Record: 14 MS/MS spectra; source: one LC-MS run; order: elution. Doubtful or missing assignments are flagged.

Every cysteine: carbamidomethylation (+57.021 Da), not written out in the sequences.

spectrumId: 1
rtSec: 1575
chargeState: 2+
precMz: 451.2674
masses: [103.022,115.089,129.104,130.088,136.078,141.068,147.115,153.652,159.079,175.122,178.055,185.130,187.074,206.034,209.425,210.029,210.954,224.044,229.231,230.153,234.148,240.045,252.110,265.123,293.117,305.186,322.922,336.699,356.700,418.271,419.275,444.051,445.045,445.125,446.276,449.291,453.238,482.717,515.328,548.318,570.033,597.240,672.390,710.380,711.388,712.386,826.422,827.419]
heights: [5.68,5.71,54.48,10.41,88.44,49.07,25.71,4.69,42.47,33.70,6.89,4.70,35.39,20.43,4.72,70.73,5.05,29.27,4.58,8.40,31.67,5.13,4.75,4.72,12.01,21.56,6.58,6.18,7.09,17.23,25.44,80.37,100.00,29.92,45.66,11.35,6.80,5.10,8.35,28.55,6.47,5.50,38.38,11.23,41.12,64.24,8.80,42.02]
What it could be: not identified

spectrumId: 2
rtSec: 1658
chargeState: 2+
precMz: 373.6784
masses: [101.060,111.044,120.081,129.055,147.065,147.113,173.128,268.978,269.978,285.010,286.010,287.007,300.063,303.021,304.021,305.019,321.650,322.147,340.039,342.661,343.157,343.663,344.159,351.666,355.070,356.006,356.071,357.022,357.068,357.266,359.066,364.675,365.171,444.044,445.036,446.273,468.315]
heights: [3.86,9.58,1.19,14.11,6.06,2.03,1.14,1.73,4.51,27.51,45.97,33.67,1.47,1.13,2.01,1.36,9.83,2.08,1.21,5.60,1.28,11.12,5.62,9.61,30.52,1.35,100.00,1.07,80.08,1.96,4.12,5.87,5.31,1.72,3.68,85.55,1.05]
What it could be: unassigned

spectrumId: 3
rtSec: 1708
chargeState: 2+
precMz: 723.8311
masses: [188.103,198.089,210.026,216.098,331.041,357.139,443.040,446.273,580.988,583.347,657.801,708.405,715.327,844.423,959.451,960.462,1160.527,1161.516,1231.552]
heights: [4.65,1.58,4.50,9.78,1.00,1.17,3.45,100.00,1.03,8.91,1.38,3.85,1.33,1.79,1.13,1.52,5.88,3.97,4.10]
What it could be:
#1 NTASNDTCPPLEK | 90%
Mass error: +1.4 ppm
Cleavages seen: 5 of 12
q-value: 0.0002
Order not shown by the fragments: N1-T2, S4-N5, T7-C8, P9-K13
Peak annotations:
- b2, 216.098
- y5, 583.347
- y10, 1160.527
- a2, 188.103
- y11, 1231.552
- y7, 844.423
- b2-H2O, 198.089
- y12-H2O++, 657.801
- b4-NH3, 357.139
- y8, 959.451

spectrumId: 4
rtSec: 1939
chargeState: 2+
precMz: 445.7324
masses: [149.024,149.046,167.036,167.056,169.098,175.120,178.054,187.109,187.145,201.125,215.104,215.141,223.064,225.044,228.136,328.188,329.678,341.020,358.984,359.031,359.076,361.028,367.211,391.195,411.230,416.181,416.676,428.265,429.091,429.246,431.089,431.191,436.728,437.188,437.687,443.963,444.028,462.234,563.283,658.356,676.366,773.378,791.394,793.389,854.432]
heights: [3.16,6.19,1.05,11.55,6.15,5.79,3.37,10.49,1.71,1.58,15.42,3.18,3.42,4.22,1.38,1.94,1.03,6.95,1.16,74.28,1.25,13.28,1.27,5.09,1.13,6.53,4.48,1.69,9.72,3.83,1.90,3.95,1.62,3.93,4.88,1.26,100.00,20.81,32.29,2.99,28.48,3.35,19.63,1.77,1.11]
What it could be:
#1 VDLTASER | 99%
Mass error: -0.3 ppm
Cleavages seen: 6 of 7
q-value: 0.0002
Order not shown by the fragments: S6-E7
Peak annotations:
- y5, 563.283
- y6, 676.366
- y4, 462.234
- y7, 791.394
- b2, 215.104
- a2, 187.109
- y1, 175.120
- y3, 391.195
- y7-H2O, 773.378
- y6-H2O, 658.356
- b3, 328.188
- p-H2O++, 436.728
- b4-H2O, 411.230
- y6-H2O++, 329.678

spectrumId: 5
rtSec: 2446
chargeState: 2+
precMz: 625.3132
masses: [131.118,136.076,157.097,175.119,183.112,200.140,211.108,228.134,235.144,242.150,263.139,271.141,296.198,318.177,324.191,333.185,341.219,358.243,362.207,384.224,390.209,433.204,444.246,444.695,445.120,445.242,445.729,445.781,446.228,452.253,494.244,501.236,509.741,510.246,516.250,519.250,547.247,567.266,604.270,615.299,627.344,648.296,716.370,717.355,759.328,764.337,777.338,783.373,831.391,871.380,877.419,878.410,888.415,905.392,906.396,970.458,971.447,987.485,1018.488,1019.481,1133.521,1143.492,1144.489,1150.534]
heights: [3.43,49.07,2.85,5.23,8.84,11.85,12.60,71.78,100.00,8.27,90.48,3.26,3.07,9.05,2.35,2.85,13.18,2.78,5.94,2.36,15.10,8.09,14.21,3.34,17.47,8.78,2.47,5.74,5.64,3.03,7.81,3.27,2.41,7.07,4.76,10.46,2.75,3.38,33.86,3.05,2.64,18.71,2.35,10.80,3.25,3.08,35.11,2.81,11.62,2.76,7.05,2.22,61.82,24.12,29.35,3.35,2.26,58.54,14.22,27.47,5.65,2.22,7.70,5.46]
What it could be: no reliable match

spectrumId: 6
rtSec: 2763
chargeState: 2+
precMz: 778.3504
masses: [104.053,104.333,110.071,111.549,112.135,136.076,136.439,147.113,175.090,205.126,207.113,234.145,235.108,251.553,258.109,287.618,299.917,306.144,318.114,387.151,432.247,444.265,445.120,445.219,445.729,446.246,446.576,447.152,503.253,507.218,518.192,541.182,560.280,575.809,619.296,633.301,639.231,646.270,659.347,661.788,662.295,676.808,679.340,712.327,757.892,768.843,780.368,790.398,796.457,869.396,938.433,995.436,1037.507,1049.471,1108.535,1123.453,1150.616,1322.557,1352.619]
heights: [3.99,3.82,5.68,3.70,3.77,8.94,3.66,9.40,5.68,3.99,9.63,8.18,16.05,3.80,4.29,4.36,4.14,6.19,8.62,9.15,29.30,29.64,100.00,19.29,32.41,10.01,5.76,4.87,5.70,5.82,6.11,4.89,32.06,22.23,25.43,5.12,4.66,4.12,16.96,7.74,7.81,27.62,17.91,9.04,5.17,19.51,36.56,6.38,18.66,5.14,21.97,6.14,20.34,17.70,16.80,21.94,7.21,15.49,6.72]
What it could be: not identified

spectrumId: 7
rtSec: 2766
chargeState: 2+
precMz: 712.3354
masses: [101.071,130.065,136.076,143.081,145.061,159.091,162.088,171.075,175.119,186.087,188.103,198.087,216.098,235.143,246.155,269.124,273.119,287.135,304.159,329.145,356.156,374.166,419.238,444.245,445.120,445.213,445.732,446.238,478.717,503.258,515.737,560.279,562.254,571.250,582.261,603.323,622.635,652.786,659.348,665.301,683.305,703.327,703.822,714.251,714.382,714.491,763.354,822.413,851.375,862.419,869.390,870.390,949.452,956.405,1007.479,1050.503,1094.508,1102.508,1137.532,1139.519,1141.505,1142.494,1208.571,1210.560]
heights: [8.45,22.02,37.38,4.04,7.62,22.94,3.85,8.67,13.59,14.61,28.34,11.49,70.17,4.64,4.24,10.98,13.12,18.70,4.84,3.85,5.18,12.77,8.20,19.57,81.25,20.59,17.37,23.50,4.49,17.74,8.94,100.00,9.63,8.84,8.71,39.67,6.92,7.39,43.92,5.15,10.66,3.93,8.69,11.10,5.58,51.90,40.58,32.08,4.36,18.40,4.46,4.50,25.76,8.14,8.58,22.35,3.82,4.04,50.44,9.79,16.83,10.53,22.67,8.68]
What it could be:
#1 NTASTSVCPSPFR | 99%
Mass error: +0.1 ppm
Cleavages seen: 9 of 12
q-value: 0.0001
Order not shown by the fragments: N1-T2, P9-S10, P11-F12
Peak annotations:
- b2, 216.098
- y10, 1137.532
- y6, 763.354
- y5, 603.323
- a2, 188.103
- y8, 949.452
- y11, 1208.571
- y9, 1050.503
- b3, 287.135
- y7, 862.419
- y1, 175.119
- b4, 374.166
- b2-H2O, 198.087
- b3-H2O, 269.124
- p-NH3++, 703.822
- y3, 419.238
- b4-H2O, 356.156
- p-H2O++, 703.327

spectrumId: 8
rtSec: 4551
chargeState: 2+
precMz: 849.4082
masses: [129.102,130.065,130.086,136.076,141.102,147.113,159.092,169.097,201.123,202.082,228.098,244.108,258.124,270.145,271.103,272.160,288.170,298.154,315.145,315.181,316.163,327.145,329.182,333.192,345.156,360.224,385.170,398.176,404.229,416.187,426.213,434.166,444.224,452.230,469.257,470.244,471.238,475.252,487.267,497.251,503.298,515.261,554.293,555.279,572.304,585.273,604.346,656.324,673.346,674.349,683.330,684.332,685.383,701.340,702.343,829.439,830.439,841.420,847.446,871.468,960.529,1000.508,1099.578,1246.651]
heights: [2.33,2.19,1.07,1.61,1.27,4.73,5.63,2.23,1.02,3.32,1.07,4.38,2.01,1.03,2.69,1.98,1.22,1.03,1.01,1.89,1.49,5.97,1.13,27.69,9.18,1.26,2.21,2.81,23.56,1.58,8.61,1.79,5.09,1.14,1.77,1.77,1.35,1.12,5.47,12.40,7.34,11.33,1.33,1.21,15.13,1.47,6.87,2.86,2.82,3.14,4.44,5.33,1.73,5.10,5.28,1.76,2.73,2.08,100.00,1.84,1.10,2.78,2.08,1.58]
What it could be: no reliable match

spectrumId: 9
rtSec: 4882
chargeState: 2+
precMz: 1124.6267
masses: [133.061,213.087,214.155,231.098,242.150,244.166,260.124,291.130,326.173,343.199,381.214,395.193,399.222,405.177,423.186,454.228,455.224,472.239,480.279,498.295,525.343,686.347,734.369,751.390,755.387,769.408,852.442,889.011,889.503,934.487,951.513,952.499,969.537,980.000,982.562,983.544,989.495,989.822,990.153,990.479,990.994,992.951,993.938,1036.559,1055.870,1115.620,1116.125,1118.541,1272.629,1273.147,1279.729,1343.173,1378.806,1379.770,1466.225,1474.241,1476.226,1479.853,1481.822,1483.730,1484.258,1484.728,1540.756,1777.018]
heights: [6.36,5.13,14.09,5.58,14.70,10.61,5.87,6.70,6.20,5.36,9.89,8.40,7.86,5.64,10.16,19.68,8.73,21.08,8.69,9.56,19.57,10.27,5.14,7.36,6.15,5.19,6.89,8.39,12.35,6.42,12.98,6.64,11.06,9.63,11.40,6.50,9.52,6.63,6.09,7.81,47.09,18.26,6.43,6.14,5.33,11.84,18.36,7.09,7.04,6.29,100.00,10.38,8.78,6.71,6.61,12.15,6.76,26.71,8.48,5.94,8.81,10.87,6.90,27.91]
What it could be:
#1 QITEPSITVPSIGLSAEPLAPK | 90%
Mass error: +1.2 ppm
Cleavages seen: 9 of 21
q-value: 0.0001
Order not shown by the fragments: Q1-I2, P5-I7, P10-I12, G13-E17, P18-A20, P21-K22
Peak annotations:
- y13, 1279.729
- y18, 1777.018
- y15, 1479.853
- b4, 472.239
- b4-H2O, 454.228
- y5, 525.343
- p-NH3++, 1116.125
- b2, 242.150
- a2, 214.155
- b9-H2O, 951.513
- p-H2O++, 1115.620
- y10, 982.562
- b9, 969.537
- y2, 244.166
- int PSITV, 498.295
- y14, 1378.806
- y18++, 889.011
- b7-H2O, 751.390
- b8-H2O, 852.442
- b9-NH3, 952.499
- b3-NH3, 326.173
- int TE, 231.098
- b3, 343.199
- b7, 769.408
- int TE-H2O, 213.087

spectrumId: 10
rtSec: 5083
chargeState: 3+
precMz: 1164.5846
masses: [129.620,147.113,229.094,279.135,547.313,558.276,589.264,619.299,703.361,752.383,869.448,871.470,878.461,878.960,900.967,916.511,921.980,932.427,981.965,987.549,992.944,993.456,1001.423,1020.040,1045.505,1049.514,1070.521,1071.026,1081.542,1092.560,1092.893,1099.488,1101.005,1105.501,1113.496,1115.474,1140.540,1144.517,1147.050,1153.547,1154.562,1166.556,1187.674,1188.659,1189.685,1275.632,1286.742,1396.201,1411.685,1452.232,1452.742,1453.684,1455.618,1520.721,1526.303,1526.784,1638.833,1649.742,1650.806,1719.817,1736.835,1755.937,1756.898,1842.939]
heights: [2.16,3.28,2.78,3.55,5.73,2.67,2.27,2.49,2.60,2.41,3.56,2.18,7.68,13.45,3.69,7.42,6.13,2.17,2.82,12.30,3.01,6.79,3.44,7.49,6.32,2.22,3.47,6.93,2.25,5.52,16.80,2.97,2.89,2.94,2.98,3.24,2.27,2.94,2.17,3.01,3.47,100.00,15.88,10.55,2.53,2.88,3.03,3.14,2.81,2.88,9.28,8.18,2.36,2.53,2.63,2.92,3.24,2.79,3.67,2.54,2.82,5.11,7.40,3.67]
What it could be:
#1 SEPQFIQLDSHGNPVSPEDQVSLAQQISDVVK | 90%
Mass error: +3.0 ppm
Cleavages seen: 12 of 31
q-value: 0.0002
Order not shown by the fragments: S1-E2, P3-F5, I6-N13, P14-V15, P17-E18, D19-Q20, S22-L23, Q25-I27, S28-V31
Peak annotations:
- y30+++ isotope, 1092.893
- y11, 1187.674
- y16++ isotope, 878.960
- y9, 987.549
- y27++ isotope, 1452.742
- b13, 1453.684
- y16++, 878.461
- y19++, 1020.040
- y8, 916.511
- y17++, 921.980
- y5, 547.313
- y30+++, 1092.560
- y16, 1755.937
- y17, 1842.939
- y16-H2O++, 869.448
- y1, 147.113
- y12, 1286.742
- b21-NH3++, 1144.517
- y27++, 1452.232
- b16, 1736.835
- b18++, 981.965
- b16-NH3, 1719.817
- b5, 589.264

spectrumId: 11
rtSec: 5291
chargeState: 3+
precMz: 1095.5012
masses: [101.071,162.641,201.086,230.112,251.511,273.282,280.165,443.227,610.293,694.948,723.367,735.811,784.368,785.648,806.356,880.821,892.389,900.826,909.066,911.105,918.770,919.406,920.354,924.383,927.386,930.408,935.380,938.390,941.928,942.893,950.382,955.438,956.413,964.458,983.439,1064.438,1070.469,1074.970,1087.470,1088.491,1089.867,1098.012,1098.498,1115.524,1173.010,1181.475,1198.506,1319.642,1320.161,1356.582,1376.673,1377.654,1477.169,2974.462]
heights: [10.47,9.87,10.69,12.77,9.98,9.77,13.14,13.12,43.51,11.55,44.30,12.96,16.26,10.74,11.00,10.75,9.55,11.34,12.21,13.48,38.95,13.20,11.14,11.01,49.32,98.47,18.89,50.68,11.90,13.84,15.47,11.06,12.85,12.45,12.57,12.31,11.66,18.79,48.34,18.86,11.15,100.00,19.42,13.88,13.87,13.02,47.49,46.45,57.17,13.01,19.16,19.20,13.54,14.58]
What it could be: no confident match

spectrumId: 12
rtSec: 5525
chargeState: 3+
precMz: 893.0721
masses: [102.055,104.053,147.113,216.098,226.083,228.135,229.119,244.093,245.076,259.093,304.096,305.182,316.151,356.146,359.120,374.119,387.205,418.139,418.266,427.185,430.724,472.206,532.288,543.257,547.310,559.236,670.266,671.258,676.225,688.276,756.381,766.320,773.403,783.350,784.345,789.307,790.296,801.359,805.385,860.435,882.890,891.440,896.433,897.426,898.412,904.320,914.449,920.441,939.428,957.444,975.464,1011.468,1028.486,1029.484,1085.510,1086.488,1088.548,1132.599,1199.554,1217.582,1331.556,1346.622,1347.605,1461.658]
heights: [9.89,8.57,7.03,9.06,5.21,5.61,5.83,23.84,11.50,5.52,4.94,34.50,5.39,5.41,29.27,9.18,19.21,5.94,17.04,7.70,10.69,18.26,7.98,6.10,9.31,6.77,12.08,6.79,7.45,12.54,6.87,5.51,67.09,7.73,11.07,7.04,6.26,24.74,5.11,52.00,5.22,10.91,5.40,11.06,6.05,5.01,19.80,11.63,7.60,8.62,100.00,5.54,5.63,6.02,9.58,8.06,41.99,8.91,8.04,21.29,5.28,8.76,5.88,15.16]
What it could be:
#1 NEDLSELLNGMDEELDSPEELGTK | 99%
Mass error: -0.6 ppm
Cleavages seen: 20 of 23
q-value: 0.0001
Order not shown by the fragments: N1-E2, P18-E19, G22-T23
Peak annotations:
- y9, 975.464
- y7, 773.403
- y8, 860.435
- y10, 1088.548
- y3, 305.182
- b3, 359.120
- b7, 801.359
- b2, 244.093
- y11, 1217.582
- b8, 914.449
- y7++, 387.205
- b4, 472.206
- y4, 418.266
- y13, 1461.658
- b6, 688.276
- b6-H2O, 670.266
- int ED, 245.076
- b7-NH3, 784.345
- b8-NH3, 897.426
- y8++, 430.724
- imm. E, 102.055
- b10, 1085.510
- y5, 547.310
- int DEE, 374.119
- a2, 216.098
- y12, 1346.622
- y9-H2O, 957.444
- imm. M, 104.053
- b7-H2O, 783.350
- y1, 147.113
- y7-NH3, 756.381
- b6-NH3, 671.258
- b5, 559.236
- b9 isotope, 1029.484
- int NGMD, 418.139
- int DL, 229.119
- b9, 1028.486
- int LN, 228.135
- b9-NH3, 1011.468
- int EE, 259.093
- int PEE, 356.146
- b8-H2O, 896.433
- int DLS, 316.151
- b2-H2O, 226.083
- int GMD, 304.096

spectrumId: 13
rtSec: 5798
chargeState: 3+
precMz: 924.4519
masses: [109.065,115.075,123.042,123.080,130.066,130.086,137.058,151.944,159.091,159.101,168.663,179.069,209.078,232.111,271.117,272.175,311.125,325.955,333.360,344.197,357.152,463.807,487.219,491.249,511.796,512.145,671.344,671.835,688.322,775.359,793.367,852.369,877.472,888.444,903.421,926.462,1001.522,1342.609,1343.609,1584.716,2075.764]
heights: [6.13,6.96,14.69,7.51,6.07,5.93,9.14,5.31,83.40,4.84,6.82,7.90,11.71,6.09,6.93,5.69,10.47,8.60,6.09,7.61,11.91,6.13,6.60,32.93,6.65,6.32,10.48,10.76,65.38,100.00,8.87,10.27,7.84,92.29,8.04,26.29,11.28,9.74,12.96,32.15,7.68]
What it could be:
#1 FTLEPEDQGPLDIEWLISPSDNQK | 90%
Mass error: +0.0 ppm
Cleavages seen: 7 of 23
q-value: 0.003
Order not shown by the fragments: F1-E4, P5-D12, I13-E14, P19-K24
Peak annotations:
- y7, 775.359
- y8, 888.444
- imm. W, 159.091
- y6, 688.322
- b4, 491.249
- b14, 1584.716
- b12 isotope, 1343.609
- y9, 1001.522
- b12, 1342.609
- b3-H2O, 344.197
- y4-NH3, 487.219
- y1-NH3, 130.086

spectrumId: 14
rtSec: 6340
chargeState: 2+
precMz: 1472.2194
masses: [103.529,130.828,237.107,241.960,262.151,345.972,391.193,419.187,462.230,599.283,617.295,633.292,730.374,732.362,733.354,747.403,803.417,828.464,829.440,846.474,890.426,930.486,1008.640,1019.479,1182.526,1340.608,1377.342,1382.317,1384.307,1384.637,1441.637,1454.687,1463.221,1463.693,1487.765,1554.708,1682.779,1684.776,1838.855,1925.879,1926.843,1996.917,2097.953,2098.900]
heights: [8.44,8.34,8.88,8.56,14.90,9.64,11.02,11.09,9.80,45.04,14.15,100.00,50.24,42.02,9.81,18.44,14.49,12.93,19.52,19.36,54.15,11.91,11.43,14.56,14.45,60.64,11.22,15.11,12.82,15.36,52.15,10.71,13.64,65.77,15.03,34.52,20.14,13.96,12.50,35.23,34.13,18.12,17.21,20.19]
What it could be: no reliable match

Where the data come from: The biological material was derived from Rattus norvegicus. Conditions of this sample: strain: Sprague-Dawley; material: primary hippocampal neurons; extract: streptavidin pull-down of biotinylated proteins. Proteins were proteolysed with trypsin. Precursor fragmentation: HCD.